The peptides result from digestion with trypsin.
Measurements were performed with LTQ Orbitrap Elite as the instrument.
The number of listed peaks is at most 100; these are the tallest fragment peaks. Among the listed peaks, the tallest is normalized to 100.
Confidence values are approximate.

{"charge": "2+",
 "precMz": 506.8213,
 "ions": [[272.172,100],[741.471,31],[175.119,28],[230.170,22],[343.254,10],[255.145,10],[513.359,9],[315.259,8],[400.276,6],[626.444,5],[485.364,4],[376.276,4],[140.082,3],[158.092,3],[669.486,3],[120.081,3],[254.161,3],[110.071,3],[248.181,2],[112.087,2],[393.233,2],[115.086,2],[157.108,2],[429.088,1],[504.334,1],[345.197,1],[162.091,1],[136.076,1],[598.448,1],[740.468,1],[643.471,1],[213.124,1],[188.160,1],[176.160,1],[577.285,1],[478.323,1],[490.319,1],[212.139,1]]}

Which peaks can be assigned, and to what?
175.119 (y1+ +R) | 272.172 (y2+ +P) | 343.254 (b1+ +[TMT6plex]-I) | 400.276 (b2+ +G) | 513.359 (b3+ +L) | 626.444 (b4+ +L) | 741.471 (b5+ +D) | 157.108 (y1-H2O+) | 158.092 (y1-NH3+) | 254.161 (y2-H2O+) | 255.145 (y2-NH3+) | 315.259 (a1+) | 485.364 (a3+) | 598.448 (a4+) | 112.087 (R-NH3 immonium) | 230.170 (tag ion)

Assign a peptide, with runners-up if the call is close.
#1 [TMT6plex]-IGLLDPR [very strong]

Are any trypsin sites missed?
No.

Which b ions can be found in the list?
b1, b2, b3, b4 and b5.

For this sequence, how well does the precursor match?
A theoretical m/z of 506.8213 puts the error at +0.1 ppm.